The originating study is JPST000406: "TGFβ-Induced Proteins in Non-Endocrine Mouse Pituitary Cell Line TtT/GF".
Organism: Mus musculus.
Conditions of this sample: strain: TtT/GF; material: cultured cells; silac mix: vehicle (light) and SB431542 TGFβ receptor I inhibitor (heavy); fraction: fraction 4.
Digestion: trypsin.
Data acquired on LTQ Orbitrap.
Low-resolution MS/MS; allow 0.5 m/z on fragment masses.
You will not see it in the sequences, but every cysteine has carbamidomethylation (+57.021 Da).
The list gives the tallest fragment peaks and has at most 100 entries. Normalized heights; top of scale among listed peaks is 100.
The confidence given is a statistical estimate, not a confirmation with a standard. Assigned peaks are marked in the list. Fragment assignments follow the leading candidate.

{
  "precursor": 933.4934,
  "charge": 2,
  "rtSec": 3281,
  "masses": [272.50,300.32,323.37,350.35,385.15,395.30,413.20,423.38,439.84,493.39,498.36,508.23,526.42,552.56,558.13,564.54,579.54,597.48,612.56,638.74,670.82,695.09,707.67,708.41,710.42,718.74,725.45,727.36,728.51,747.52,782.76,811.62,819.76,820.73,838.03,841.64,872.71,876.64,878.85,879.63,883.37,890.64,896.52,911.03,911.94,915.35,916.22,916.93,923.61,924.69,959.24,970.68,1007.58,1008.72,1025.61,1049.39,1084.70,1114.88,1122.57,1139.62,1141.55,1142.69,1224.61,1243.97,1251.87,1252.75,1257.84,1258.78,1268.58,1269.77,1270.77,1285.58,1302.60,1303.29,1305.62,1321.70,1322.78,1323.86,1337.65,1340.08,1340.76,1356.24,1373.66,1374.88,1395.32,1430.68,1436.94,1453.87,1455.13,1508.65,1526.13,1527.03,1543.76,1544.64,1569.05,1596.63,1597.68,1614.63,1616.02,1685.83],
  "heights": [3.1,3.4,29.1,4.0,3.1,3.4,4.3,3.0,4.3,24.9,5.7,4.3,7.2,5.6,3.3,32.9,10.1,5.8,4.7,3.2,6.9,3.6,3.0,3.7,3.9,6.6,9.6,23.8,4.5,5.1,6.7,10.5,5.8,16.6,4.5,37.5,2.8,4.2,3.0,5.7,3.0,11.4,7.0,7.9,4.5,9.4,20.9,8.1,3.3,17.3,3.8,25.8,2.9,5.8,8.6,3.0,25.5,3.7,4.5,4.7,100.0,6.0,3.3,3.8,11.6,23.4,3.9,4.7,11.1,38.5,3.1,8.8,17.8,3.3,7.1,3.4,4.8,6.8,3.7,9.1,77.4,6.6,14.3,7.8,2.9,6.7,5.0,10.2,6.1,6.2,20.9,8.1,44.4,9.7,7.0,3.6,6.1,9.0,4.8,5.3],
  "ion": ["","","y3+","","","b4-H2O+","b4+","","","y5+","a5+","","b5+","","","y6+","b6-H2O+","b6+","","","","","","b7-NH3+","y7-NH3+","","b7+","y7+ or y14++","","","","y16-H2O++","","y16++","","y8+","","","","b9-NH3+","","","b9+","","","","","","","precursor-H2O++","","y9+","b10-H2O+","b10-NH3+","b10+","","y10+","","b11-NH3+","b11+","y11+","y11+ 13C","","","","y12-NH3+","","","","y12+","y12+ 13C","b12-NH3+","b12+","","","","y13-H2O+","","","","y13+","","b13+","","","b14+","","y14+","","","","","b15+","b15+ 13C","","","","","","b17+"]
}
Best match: LLGEIAQGNENYAGIAAR[Label:13C(6)] (secure, 99%)
Theoretical neutral mass: 1864.9739 Da
Precursor mass error: -0.9 ppm
Share of listed intensity explained: 67%
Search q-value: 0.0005
Taxon: Mus musculus
Order not shown by the fragments: G3-E4